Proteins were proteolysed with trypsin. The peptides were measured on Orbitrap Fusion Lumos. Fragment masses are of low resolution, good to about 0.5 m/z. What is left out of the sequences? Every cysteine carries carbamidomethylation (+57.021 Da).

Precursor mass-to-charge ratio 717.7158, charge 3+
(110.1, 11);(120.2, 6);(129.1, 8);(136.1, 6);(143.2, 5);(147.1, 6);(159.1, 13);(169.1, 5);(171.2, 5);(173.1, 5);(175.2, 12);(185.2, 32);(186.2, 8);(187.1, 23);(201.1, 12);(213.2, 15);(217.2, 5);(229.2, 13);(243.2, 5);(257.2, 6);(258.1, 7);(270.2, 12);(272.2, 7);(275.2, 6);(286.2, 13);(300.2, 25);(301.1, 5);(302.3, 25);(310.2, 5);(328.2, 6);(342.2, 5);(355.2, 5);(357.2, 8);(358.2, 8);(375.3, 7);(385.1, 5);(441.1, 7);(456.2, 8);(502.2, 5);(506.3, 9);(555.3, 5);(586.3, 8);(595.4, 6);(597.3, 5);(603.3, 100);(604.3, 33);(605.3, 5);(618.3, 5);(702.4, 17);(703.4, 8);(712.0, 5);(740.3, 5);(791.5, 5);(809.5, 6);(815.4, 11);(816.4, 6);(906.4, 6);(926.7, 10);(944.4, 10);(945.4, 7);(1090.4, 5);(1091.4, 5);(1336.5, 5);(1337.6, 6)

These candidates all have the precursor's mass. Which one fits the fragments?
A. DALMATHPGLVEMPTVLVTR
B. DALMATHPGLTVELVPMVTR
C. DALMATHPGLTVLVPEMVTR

Choice B (DALMATHPGLTVELVPMVTR). b and y ions matched to peaks: 9 for A, 14 for B and 11 for C.

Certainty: 99%
Labelled peaks:
| m/z | ion |
|---|---|
| 110.1 | imm H |
| 159.1 | a_2+ |
| 169.1 | b_2-H2O+ |
| 175.2 | y_1+ |
| 187.1 | b_2+ |
| 258.1 | y_2-H2O+ |
| 272.2 | a_3+ |
| 300.2 | b_3+ |
| 302.3 | y_5++ or b_6++ |
| 357.2 | y_3-H2O+ |
| 375.3 | y_3+ |
| 502.2 | b_5+ |
| 506.3 | y_4+ |
| 595.4 | b_12-H2O++ |
| 603.3 | y_5+ |
| 702.4 | y_6+ |
| 703.4 | y_6+ M+1 |
| 740.3 | b_7+ |
| 815.4 | y_7+ |
| 926.7 | y_17++ |
| 944.4 | y_8+ |
| 945.4 | y_8+ M+1 |